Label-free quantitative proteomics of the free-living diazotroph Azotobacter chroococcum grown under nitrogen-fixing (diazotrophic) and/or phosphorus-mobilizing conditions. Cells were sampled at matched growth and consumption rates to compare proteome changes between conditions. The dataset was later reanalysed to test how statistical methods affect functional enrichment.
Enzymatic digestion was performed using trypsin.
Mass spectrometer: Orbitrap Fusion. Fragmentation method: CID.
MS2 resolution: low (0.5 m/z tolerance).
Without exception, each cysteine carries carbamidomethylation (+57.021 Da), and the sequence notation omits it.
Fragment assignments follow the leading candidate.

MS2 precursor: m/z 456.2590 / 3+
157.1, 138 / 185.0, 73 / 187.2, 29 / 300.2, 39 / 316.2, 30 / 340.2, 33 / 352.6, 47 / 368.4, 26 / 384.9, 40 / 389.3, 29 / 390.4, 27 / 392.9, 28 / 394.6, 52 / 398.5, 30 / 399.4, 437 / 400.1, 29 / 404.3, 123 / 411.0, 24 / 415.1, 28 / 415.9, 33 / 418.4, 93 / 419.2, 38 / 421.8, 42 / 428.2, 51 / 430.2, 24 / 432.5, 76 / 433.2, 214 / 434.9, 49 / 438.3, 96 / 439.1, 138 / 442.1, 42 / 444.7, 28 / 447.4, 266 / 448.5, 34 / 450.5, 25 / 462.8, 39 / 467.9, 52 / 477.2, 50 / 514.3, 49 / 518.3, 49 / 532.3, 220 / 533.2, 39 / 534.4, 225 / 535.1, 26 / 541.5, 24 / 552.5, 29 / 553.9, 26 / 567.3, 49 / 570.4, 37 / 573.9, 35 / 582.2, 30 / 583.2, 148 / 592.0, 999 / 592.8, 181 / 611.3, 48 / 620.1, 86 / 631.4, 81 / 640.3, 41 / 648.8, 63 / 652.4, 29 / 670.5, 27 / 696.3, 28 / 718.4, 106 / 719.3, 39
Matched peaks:
433.2 y4
532.3 y5 +V
631.4 y6 +V
534.4 y10++
592.0 y11++ +D
418.4 b8++
718.4 b7-H2O
157.1 a2
533.2 y5 13C
719.3 b7-H2O 13C
Possible sequences:
1) AIDNGKHVVTANK - 99%
Mods: none; Formula: C58H99N19O19; Calculated mass: 1365.7365 Da; Share of listed intensity explained: 40%; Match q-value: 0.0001; Order not fixed by the main ion series: A1-I2, N4-H7, T10-K13